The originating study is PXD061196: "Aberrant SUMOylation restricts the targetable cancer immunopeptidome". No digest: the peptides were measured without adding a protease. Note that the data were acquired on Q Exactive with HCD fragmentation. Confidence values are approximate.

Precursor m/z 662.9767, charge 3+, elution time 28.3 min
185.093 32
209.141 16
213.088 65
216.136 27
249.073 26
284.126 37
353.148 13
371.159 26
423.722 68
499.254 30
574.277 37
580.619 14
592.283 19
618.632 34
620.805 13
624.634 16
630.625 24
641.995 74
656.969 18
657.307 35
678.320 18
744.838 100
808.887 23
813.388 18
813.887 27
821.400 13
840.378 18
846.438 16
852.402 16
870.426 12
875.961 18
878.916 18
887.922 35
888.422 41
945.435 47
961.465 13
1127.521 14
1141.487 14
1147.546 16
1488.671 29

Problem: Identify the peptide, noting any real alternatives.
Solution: PDASKPEDWDERAKIDD
How sure: 99%

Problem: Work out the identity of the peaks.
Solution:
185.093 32 a2
209.141 16 ?
213.088 65 b2
216.136 27 int(SK)
249.073 26 y2
284.126 37 b3
353.148 13 b4-H2O
371.159 26 b4
423.722 68 y7 2+
499.254 30 b5
574.277 37 y9 2+
580.619 14 ?
592.283 19 y15 3+
618.632 34 ?
620.805 13 ?
624.634 16 ?
630.625 24 y16 3+
641.995 74 ?
656.969 18 parent-H2O 3+
657.307 35 parent-NH3 3+
678.320 18 ?
744.838 100 y12 2+
808.887 23 y13 2+
813.388 18 b14 2+
813.887 27 b14 2+ isotope
821.400 13 ?
840.378 18 b8
846.438 16 y7
852.402 16 y14 2+
870.426 12 ?
875.961 18 ?
878.916 18 y15-H2O 2+
887.922 35 y15 2+
888.422 41 y15 2+ isotope
945.435 47 y16 2+
961.465 13 y8
1127.521 14 ?
1141.487 14 b10
1147.546 16 y9
1488.671 29 y12